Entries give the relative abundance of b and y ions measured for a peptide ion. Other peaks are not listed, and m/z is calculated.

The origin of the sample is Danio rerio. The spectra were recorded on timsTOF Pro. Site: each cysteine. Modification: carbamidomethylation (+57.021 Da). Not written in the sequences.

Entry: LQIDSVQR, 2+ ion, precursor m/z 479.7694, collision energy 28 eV
242.150;30.3 [b_2],
303.178;15.7 [y_2],
355.234;11.4 [b_3],
402.246;39.6 [y_3],
489.278;55.6 [y_4],
557.293;8.2 [b_5],
604.305;100.0 [y_5],
717.389;66.0 [y_6],
845.448;9.8 [y_7]

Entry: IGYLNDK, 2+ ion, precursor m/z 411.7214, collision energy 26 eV
262.140;19.3 [y_2],
334.176;18.2 [b_3],
376.183;9.1 [y_3],
447.260;18.2 [b_4],
489.267;27.4 [y_4],
561.303;19.3 [b_5],
652.330;6.1 [y_5],
676.330;3.7 [b_6],
709.352;100.0 [y_6]

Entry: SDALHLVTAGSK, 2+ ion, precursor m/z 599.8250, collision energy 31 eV
234.145;44.4 [y_2],
274.103;100.0 [b_3],
291.166;33.3 [y_3],
362.203;52.1 [y_4],
387.187;43.6 [b_4],
463.251;58.1 [y_5],
524.246;53.9 [b_5],
562.320;55.6 [y_6],
637.330;53.0 [b_6],
675.404;29.9 [y_7],
736.399;27.3 [b_7],
812.462;9.4 [y_8],
837.446;23.9 [b_8],
908.484;16.2 [b_9],
925.547;19.7 [y_9],
965.505;7.7 [b_10],
996.584;7.7 [y_10],
1052.537;37.6 [b_11]

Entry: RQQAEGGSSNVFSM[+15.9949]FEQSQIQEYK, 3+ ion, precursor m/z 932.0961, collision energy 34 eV
310.176;49.6 [y_2],
439.219;8.0 [y_3],
484.263;72.3 [b_4],
508.231;36.5 [b_10^2],
557.765;32.1 [b_11^2],
567.277;34.3 [y_4],
576.780;16.1 [y_9^2],
613.305;64.9 [b_5],
631.300;38.7 [b_12^2],
650.314;51.1 [y_10^2],
670.327;6.6 [b_6],
674.816;38.0 [b_13^2],
680.361;23.4 [y_5],
748.333;28.5 [b_14^2],
767.348;100.0 [y_12^2],
808.420;7.3 [y_6],
814.380;15.3 [b_8],
821.868;39.4 [b_15^2],
840.882;46.0 [y_13^2],
886.389;46.7 [b_16^2],
890.417;18.2 [y_14^2],
895.452;18.2 [y_7],
901.412;6.6 [b_9],
947.438;16.8 [y_15^2],
950.418;7.3 [b_17^2],
990.954;26.3 [y_16^2],
993.934;8.8 [b_18^2],
1015.455;23.4 [b_10],
1023.511;35.0 [y_8],
1057.964;6.6 [b_19^2],
1114.505;32.1 [b_20^2],
1114.524;24.1 [b_11],
1152.553;26.3 [y_9],
1178.535;31.4 [b_21^2],
1243.056;19.7 [b_22^2],
1261.592;16.8 [b_12],
1299.622;6.6 [y_10],
1348.624;16.1 [b_13],
1446.657;8.0 [y_11],
1533.689;8.8 [y_12]

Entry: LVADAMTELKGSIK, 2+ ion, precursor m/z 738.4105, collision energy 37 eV
213.160;78.5 [b_2],
284.197;53.9 [b_3],
399.224;75.4 [b_4],
404.250;35.4 [y_4],
470.261;44.6 [b_5],
532.345;67.7 [y_5],
601.301;100.0 [b_6],
645.429;38.5 [y_6],
774.472;47.7 [y_7],
875.520;75.4 [y_8],
944.476;16.9 [b_9],
1006.560;64.6 [y_9],
1077.597;30.8 [y_10],
1192.624;32.3 [y_11],
1263.661;41.5 [y_12]

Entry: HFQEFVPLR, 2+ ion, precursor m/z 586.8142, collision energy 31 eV
285.135;39.1 [b_2],
385.256;95.3 [y_3],
413.193;93.8 [b_3],
484.324;100.0 [y_4],
542.236;42.2 [b_4],
631.393;14.1 [y_5],
689.304;45.3 [b_5],
760.435;17.2 [y_6],
788.373;78.1 [b_6],
885.425;53.1 [b_7],
888.494;45.3 [y_7],
998.509;35.9 [b_8],
1035.562;65.6 [y_8]